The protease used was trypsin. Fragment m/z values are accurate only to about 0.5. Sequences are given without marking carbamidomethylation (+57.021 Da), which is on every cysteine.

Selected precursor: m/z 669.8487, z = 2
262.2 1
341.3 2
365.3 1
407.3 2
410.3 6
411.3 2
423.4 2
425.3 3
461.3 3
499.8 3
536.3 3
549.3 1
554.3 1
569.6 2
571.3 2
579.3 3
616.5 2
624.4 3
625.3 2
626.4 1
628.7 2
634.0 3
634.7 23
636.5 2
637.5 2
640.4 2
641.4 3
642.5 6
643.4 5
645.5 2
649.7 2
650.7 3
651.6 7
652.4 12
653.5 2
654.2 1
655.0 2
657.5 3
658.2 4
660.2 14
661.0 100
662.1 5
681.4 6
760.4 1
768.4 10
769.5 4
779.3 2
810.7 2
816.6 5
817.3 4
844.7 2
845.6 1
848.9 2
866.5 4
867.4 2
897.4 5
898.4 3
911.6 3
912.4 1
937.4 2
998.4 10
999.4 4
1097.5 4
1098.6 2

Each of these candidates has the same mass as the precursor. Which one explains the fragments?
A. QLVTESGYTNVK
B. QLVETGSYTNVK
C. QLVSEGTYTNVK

Candidate A. The b and y ions that match come to 12 for A, 10 for B and 8 for C.

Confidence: 0.99
Interpreted peaks:
661.0: precursor-H2O++
768.4: y7
998.4: y9
681.4: y6
897.4: y8
769.5: y7 M+1
658.2: b6
1097.5: y10
999.4: y9 M+1
425.3: b4-NH3
624.4: y5
499.8: y9++
461.3: y4
898.4: y8 M+1
1098.6: y10 M+1